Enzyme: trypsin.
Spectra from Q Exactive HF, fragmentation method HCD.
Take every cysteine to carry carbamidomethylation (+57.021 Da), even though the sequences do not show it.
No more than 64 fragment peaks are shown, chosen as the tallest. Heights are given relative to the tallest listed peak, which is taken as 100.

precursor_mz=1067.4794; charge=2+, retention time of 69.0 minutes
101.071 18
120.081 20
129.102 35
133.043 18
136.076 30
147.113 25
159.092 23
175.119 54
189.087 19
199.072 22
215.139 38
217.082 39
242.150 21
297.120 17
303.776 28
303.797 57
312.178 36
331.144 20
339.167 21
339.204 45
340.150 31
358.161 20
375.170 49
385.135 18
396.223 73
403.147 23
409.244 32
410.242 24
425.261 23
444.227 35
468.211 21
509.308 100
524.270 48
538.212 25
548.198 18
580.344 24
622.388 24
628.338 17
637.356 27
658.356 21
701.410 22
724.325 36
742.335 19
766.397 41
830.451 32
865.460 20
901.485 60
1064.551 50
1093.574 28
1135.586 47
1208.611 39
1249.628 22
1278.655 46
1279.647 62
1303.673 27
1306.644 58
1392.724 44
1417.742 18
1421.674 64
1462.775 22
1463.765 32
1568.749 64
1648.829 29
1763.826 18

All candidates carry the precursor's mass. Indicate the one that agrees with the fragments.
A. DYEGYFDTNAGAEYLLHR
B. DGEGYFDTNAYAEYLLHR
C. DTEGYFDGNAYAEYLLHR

C, namely DTEGYFDGNAYAEYLLHR. The b and y ions that match come to 6 for A, 9 for B and 14 for C.

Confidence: 99%
Marked peaks: 120.081 = F immonium, 136.076 = Y immonium, 175.119 = y1, 189.087 = a2, 199.072 = b2-H2O, 217.082 = b2, 312.178 = y2, 385.135 = b4-H2O, 403.147 = b4, 425.261 = y3, 548.198 = b5-H2O, 701.410 = y5, 830.451 = y6, 901.485 = y7, 1064.551 = y8, 1135.586 = y9, 1249.628 = y10, 1306.644 = y11, 1421.674 = y12, 1568.749 = y13